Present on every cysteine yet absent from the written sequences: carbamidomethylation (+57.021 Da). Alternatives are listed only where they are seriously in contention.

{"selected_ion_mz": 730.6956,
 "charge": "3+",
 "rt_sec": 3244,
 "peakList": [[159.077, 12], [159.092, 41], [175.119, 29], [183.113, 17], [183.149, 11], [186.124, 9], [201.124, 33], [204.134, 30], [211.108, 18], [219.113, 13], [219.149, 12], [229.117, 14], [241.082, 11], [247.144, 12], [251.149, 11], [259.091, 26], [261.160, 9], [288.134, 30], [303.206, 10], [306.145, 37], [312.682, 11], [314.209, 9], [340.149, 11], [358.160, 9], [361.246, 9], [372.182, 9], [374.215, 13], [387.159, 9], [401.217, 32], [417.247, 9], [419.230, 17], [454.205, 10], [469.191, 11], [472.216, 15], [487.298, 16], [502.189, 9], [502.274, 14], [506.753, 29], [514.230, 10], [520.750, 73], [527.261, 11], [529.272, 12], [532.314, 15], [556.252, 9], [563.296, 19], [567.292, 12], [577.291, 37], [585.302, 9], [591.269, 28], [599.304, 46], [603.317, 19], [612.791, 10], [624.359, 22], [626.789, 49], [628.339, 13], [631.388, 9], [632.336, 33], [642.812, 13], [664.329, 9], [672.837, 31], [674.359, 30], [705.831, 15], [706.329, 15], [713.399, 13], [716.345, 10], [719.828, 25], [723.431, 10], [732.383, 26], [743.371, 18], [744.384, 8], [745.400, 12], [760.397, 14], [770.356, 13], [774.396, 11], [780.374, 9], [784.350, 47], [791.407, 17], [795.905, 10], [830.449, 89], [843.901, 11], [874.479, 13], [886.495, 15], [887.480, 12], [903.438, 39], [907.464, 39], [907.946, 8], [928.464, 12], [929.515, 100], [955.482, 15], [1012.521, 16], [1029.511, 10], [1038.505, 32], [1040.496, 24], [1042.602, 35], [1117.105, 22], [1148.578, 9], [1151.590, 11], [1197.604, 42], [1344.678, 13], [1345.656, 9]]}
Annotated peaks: y11^2+ (599.304), y11 (1197.604), a2 (201.124), y3 (401.217), y12^2+ (672.837), y1 (175.119), b2-H2O (211.108), y7 (791.407), b2 (229.117), y6 (628.339), y12 (1344.678), y5 (529.272), y8 (928.464), b4-H2O (469.191), b3-H2O (340.149), y14^2+ (795.905), y9 (1029.511), y12-NH3^2+ (664.329), b3 (358.160)
Candidate peptides:
1. EVEEIFVFPATHYVAGPER (0.90)
Chemical formula: C102H148N24O30 | Intensity explained: 19% | Backbone bonds with an ion: 12 of 18 | Protein: UvrABC system protein B (uvrB, Q0RGY6) | Protein positions: 265-283 | Organism: Frankia alni | Neutral mass: 2189.065 Da
Probable second peptide in the scan: AFSLIVVGATGNVGR/2 at m/z 730.91, with b2 (219.113), b3 (306.145), b4 (419.230), y5 (502.274), b5 (532.314), y6 (603.317), y7 (674.359), y9 (830.449), y10 (929.515), y11 (1042.602)

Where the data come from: Organism(s): Frankia alni ACN14a. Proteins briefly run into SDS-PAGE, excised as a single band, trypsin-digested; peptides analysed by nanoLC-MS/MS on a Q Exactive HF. The sample: strain: ACN14a. Digested with trypsin.